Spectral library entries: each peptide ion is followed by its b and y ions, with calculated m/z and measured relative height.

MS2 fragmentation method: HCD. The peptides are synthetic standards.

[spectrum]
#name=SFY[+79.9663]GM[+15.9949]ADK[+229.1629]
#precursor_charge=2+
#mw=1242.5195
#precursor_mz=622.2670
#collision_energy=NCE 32
mass	INTENSITY	Annotation
235.108	48	b(2)
355.191	10	y(4)^2
376.276	58	y(1)
383.702	4	y(5)^2
478.137	47	b(3)
491.303	68	y(2)
505.217	8	y(6)^2
535.159	20	b(4)
562.340	100	y(3)
578.751	8	y(7)^2
682.194	5	b(5)
709.375	13	y(4)
766.397	45	y(5)
868.258	1	b(7)
1009.426	19	y(6)

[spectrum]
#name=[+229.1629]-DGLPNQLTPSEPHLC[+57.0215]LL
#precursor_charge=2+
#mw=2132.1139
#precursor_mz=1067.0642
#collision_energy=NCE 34
mass	INTENSITY	Annotation
345.197	28	b(1)
402.219	29	b(2)
515.303	82	b(3)
726.398	23	b(5)
752.412	44	y(6)
808.418	59	b(13)^2
854.457	32	b(6)
864.960	23	b(14)^2
944.975	32	b(15)^2
967.541	53	b(7)
1001.517	9	b(16)^2
1065.540	22	y(9)
1068.589	100	b(8)
1252.673	10	b(10)
1381.716	35	b(11)

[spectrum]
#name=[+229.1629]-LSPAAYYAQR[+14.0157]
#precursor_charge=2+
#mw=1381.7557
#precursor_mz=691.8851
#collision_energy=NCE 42
mass	INTENSITY	Annotation
189.135	100	y(1)
317.193	7	y(2)
343.254	76	b(1)
388.230	9	y(3)
430.286	58	b(2)
551.294	6	y(4)
598.376	40	b(4)
669.413	73	b(5)
714.357	6	y(5)
785.394	7	y(6)
832.477	42	b(6)
856.431	5	y(7)
953.484	21	y(8)
995.540	7	b(7)
1040.516	20	y(9)
1066.577	6	b(8)

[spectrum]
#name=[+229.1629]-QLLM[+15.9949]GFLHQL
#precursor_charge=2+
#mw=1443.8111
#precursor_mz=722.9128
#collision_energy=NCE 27
mass	INTENSITY	Annotation
260.160	10	y(2)
358.229	4	b(1)
397.219	33	y(3)
471.313	3	b(2)
510.303	6	y(4)
584.397	3	b(3)
593.336	66	b(8)^2
657.372	100	y(5)
714.393	57	y(6)
731.432	3	b(4)
788.454	2	b(5)
861.429	2	y(7)
935.522	13	b(6)
974.513	2	y(8)
1048.606	27	b(7)
1087.597	2	y(9)
1185.665	9	b(8)

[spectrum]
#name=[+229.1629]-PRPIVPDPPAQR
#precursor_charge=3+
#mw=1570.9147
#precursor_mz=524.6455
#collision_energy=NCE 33
mass	INTENSITY	Annotation
175.119	3	y(1)
242.166	1	b(2)^2
284.664	5	y(5)^2
347.234	2	b(4)^2
390.704	2	y(7)^2
396.768	8	b(5)^2
445.295	1	b(6)^2
471.267	3	y(4)
502.808	100	b(7)^2
551.335	3	b(8)^2
568.320	59	y(5)
635.379	2	b(10)^2
780.400	2	y(7)
792.529	3	b(5)
1004.609	1	b(7)

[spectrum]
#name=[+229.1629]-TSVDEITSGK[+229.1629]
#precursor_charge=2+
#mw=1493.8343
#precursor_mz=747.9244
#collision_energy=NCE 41
mass	INTENSITY	Annotation
331.218	37	b(1)
376.276	20	y(1)
418.250	45	b(2)
433.297	29	y(2)
517.318	15	b(3)
520.329	37	y(3)
621.377	48	y(4)
632.345	100	b(4)
734.461	17	y(5)
761.388	72	b(5)
863.504	20	y(6)
874.472	21	b(6)
975.520	9	b(7)
978.531	13	y(7)
1062.552	3	b(8)
1077.599	5	y(8)
1119.573	2	b(9)
1164.631	7	y(9)

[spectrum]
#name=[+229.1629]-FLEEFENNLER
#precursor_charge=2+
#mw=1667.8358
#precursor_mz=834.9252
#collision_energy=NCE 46
mass	INTENSITY	Annotation
175.119	100	y(1)
304.162	11	y(2)
377.239	81	b(1)
417.246	10	y(3)
490.323	38	b(2)
531.289	8	y(4)
619.365	52	b(3)
645.331	16	y(5)
748.408	62	b(4)
774.374	3	y(6)
895.476	16	b(5)
921.442	8	y(7)
1024.519	10	b(6)
1050.485	4	y(8)
1138.562	4	b(7)
1179.528	3	y(9)
1252.605	1	b(8)
1292.612	2	y(10)

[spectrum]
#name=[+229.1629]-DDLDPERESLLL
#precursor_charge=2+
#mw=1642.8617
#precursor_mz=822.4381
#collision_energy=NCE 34
mass	INTENSITY	Annotation
245.186	3	y(2)
345.197	12	b(1)
460.224	30	b(2)
535.769	3	b(7)^2
573.308	7	b(3)
600.291	2	b(8)^2
643.807	5	b(9)^2
688.335	100	b(4)
700.349	8	b(10)^2
730.446	6	y(6)
756.891	10	b(11)^2
914.430	5	b(6)
956.541	71	y(8)
1071.568	2	y(9)
1184.652	4	y(10)
1299.679	3	y(11)